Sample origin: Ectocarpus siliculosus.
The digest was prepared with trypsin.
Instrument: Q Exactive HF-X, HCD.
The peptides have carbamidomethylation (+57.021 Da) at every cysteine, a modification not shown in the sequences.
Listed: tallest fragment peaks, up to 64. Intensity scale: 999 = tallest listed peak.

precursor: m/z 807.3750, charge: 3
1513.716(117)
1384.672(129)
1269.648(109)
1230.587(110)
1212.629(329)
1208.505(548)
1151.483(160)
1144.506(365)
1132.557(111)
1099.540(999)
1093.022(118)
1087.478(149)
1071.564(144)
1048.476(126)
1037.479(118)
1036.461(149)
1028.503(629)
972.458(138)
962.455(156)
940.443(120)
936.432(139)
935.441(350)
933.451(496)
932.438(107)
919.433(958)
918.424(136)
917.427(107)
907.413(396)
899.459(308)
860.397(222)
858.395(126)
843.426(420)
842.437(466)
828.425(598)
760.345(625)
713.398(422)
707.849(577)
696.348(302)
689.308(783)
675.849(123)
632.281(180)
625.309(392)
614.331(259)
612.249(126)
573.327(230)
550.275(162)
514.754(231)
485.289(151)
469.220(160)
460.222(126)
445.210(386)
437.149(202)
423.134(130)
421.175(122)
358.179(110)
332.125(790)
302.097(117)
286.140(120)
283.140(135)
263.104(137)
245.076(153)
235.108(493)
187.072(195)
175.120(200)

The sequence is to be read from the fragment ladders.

Precursor record: m/z 807.3750 | charge 3+ | neutral mass 2419.103 Da.

y ions in order from the C-terminus, measured from water plus a proton (19.018):
y1 175.120: +156.102 = R
y3 469.220: +294.100 = a gap that fits F + M(+15.99), or M + Y (order open)
y4 632.281: +163.061 = Y
y5 689.308: +57.027 = G
y6 760.345: +71.037 = A
y7 907.413: +147.068 = F
y8 1036.461: +129.048 = E
y9 1151.483: +115.022 = D
y10 1208.505: +57.022 = G
Interval from the last y ion to the full peptide (MH+): 1211.61 = an unread stretch

b ions in order from the N-terminus, measured from a proton (1.007):
b? 485.289: +484.282 = an unread stretch
b? 614.331: +129.042 = E
b? 713.398: +99.067 = V
b? 842.437: +129.039 = E
b? 899.459: +57.022 = G
b? 1028.503: +129.044 = E
b? 1099.540: +71.037 = A
b? 1212.629: +113.089 = L/I
b? 1269.648: +57.019 = G
b? 1384.672: +115.024 = D
b? 1513.716: +129.044 = E

Combined: [484.282 Da]EVEGEALGDEFAGY[294.100 Da]R. These steps give only the mass of each gap. L is written for L/I.

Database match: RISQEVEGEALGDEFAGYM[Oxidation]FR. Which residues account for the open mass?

484.282: RISQ, 484.276 by calculation
294.100: M[Oxidation]F, 294.104 by calculation
The whole peptide comes to 2419.111 Da, against 2419.103 measured.

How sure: 99%
What each peak is: 175.120 (y1), 187.072 (int. EG), 245.076 (int. DE), 286.140 (int. VEG), 302.097 (int. GDE), 469.220 (y3), 485.289 (b4), 514.754 (b9²⁺), 550.275 (b10²⁺), 614.331 (b5), 625.309 (y5-CH4SO), 632.281 (y4), 689.308 (y5), 696.348 (y6-CH4SO), 713.398 (b6), 760.345 (y6), 842.437 (b7), 899.459 (b8), 907.413 (y7), 972.458 (y8-CH4SO), 1028.503 (b9), 1036.461 (y8), 1099.540 (b10), 1144.506 (y10-CH4SO), 1151.483 (y9), 1208.505 (y10), 1212.629 (b11), 1269.648 (b12), 1384.672 (b13), 1513.716 (b14)